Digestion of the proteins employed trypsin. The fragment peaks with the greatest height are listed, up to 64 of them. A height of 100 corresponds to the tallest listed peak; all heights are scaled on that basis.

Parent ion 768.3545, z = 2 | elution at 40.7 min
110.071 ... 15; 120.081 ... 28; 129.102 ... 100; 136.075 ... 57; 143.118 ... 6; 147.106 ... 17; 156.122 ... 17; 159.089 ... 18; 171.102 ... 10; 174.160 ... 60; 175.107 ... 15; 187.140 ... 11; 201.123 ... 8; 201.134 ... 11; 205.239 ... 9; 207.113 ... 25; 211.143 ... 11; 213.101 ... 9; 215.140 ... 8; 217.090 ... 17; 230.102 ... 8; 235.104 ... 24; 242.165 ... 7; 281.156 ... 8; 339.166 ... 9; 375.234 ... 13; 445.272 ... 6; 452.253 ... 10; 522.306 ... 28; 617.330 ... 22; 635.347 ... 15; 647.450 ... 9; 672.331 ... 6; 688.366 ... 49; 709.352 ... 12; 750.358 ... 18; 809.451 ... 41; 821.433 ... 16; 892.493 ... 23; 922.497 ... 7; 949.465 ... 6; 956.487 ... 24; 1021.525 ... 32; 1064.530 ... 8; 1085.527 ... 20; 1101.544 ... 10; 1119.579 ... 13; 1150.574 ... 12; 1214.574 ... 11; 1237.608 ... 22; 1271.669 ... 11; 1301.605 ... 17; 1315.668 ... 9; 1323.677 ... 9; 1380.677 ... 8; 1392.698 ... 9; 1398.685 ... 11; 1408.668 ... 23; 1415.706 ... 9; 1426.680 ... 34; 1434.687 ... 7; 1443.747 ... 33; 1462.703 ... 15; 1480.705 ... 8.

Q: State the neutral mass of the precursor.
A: (m/z − 1.00728) × 2 = 1534.694 Da.

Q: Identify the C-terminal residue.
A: R, that is, arginine.

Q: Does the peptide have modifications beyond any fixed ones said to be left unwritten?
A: Yes. Reportable: oxidation on M6.

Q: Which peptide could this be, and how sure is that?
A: YASEEM(ox)SSIFSLR
Match confidence: probable, 90%
Next best: YASEEM(ox)SSLFSLR (outside chance, 5%)
The sequence fits with Ile and with Leu.

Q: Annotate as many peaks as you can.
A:
* 120.081 = imm. F
* 136.075 = imm. Y
* 207.113 = a2
* 235.104 = b2
* 375.234 = y3
* 522.306 = y4
* 809.451 = y7
* 892.493 = y8-CH4SO
* 956.487 = y8
* 1021.525 = y9-CH4SO
* 1085.527 = y9
* 1150.574 = y10-CH4SO
* 1214.574 = y10
* 1237.608 = y11-CH4SO
* 1301.605 = y11